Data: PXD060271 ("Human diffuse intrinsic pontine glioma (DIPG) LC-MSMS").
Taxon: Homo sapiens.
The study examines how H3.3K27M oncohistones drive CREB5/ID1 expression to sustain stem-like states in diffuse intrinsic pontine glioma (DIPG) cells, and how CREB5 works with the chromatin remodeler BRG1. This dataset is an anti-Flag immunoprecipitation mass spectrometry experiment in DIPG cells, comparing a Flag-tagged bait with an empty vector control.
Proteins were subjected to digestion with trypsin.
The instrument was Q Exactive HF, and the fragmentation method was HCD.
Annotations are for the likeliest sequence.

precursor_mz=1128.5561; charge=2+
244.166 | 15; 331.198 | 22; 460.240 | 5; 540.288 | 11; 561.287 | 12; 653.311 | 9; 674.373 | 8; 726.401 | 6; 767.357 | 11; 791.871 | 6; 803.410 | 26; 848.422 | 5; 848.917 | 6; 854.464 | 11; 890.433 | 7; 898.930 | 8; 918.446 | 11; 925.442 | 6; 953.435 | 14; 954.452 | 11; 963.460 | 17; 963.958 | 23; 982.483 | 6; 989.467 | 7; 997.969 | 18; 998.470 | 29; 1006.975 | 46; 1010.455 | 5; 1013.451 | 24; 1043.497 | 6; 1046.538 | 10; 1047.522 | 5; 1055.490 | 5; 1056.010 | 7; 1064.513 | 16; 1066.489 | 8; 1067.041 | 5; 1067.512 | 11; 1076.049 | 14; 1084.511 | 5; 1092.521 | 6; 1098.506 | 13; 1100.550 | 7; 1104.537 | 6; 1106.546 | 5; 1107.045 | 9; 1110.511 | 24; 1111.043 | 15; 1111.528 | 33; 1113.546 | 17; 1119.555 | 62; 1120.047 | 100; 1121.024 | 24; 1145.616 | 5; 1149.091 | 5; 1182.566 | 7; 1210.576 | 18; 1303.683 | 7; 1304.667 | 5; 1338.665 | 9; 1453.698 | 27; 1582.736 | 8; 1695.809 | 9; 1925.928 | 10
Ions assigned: 244.166 -> y2; 331.198 -> y3; 460.240 -> y4; 561.287 -> y5; 653.311 -> b7; 674.373 -> y6; 767.357 -> b8; 791.871 -> b15++; 803.410 -> y7; 848.422 -> b16++; 848.917 -> b16++ 13C; 890.433 -> b17-NH3++; 898.930 -> b17++; 918.446 -> y8; 925.442 -> a9; 953.435 -> b9; 954.452 -> b18-H2O++; 963.460 -> b18++; 963.958 -> b18++ 13C; 997.969 -> b19-H2O++; 998.470 -> b19-NH3++; 1006.975 -> b19++; 1010.455 -> b10; 1043.497 -> y20++; 1046.538 -> y9; 1055.490 -> b20++; 1119.555 -> precursor-H2O++; 1120.047 -> precursor-NH3++; 1145.616 -> y10; 1210.576 -> b12; 1303.683 -> y12; 1338.665 -> b13; 1453.698 -> b14; 1582.736 -> b15; 1695.809 -> b16; 1925.928 -> b18
Sequence: R[Methyl]GGSGSHNWGTVKDELTESPK - 85%
PTMs: methylation on R1
Chemical formula: C95H150N30O34
Explained intensity: 66%
Backbone bonds with an ion: 15 of 20
Species: Homo sapiens
Precursor neutral mass: 2255.098 Da
Residues the ladder does not order: G2-H7